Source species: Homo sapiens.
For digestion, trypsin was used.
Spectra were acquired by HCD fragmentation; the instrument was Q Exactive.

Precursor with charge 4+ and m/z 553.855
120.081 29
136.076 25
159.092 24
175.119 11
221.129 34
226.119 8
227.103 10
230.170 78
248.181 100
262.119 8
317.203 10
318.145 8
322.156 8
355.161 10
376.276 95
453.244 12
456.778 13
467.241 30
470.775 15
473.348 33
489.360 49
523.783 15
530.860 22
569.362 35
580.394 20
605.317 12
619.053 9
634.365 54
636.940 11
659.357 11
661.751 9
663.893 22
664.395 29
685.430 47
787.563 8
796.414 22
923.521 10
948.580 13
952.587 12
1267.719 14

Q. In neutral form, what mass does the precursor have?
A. 2211.391 Da. Working: subtract the proton mass 1.00728 from the m/z, then multiply by 4.

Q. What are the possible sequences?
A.
1) (tmt)-SLRPQELVDVIK(tmt)K(tmt) (confidence 98%)

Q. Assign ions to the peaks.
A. 230.170 cleaved tag | 317.203 b1 | 355.161 internal-PQE | 376.276 y1 | 470.775 b6++ | 473.348 y4++ | 530.860 y5++ | 569.362 b3-NH3 | 580.394 y6++ | 634.365 b9++ | 636.940 y7++ | 923.521 b6-NH3 | 1267.719 b9

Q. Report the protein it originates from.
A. Inositol 1,4,5-trisphosphate-gated calcium channel ITPR3 (ITPR3, Q14573), residues 2019 to 2031.

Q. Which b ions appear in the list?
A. b1, b6 and b9.

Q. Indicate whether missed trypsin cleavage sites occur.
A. Count: 1. Location: after K12.